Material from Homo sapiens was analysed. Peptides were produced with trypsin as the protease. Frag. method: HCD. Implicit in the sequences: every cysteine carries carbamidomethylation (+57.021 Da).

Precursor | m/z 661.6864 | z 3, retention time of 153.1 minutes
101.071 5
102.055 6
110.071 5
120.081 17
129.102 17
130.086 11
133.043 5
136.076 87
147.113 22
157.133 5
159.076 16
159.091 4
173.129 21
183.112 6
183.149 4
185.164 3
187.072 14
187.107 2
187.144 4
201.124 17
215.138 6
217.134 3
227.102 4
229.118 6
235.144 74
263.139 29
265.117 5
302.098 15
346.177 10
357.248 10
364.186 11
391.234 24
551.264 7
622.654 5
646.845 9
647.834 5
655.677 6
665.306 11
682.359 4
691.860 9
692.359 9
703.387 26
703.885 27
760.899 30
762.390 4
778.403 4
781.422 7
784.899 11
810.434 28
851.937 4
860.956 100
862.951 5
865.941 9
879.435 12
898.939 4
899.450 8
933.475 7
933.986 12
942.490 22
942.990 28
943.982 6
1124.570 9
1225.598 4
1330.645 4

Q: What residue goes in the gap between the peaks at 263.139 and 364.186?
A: The residue mass of threonine (T) is 101.048, which matches the gap of 101.047.

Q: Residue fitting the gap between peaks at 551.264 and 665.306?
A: Gap 114.042: asparagine (N), residue mass 114.043.

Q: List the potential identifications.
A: VYTVDLGRTVTINCPFK [99%]

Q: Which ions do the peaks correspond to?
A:
ion	m/z
y(1)	147.113
y(3)	391.234
y(4)	551.264
y(5)	665.306
y(7)	879.435
y(11)^2+	646.845
y(12)^2+	703.387
y(13)^2+	760.899
y(14)^2+	810.434
y(15)^2+	860.956
y(16)^2+	942.490
b(2)	263.139
b(3)	364.186
y(1)-18	129.102
y(1)-17	130.086
y(16)-18^2+	933.475
b(3)-18	346.177
a(2)	235.144
precursor-18^3+	655.677
int. TV-28	173.129
int. TV-18	183.112
int. TI-28	187.144
int. TV	201.124
int. TI	215.138
int. DL	229.118
int. YT	265.117
immonium F	120.081
immonium C(cam)	133.043
immonium Y	136.076
y(12)^2+ M+1	703.885
y(16)^2+ M+1	942.990